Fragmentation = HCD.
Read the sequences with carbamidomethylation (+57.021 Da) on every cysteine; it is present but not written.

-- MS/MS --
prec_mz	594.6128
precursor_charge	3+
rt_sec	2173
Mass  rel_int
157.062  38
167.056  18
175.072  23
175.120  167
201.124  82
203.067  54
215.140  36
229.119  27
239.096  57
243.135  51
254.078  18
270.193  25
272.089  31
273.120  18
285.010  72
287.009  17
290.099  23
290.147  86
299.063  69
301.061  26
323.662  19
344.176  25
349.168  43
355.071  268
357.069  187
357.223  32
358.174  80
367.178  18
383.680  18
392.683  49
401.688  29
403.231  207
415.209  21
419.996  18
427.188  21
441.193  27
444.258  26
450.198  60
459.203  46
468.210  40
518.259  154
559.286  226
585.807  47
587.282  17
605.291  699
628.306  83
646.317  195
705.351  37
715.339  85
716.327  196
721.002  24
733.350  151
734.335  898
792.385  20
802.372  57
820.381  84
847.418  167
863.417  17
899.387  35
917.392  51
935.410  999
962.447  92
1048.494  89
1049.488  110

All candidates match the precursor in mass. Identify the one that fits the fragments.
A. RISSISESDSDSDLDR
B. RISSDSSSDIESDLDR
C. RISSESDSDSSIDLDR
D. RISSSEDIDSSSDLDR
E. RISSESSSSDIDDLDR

B
Matches (b and y ions) = 8 for A, 21 for B, 7 for C, 8 for D and 7 for E.

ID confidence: 99%
Peak annotations: b9 at 935.410, y6 at 734.335, y5 at 605.291, b5 at 559.286, y3 at 403.231, b7-17 at 716.327, b6 at 646.317, y1 at 175.120, y7 at 847.418, y4 at 518.259, b7 at 733.350, y9 at 1049.488, y8 at 962.447, b10 at 1048.494, y2 at 290.147, b7-18 at 715.339, b8 at 820.381, b6-18 at 628.306, int. IS at 201.124, b7-18^2 at 358.174, b8-18 at 802.372, int. SD at 203.067, b9-18 at 917.392, int. IE at 243.135, b9-18^2 at 459.203, b9^2 at 468.210, int. SS-18 at 157.062, a7 at 705.351, int. IE-28 at 215.140, b3 at 357.223, int. SSD-18 at 272.089, b8-18^2 at 401.688, int. DI at 229.119, b4 at 444.258, b2 at 270.193, int. SSD at 290.099, int. SS at 175.072, y7-18^2 at 415.209, a8 at 792.385, b6^2 at 323.662, y2-17 at 273.120, b7^2 at 367.178, y5-18 at 587.282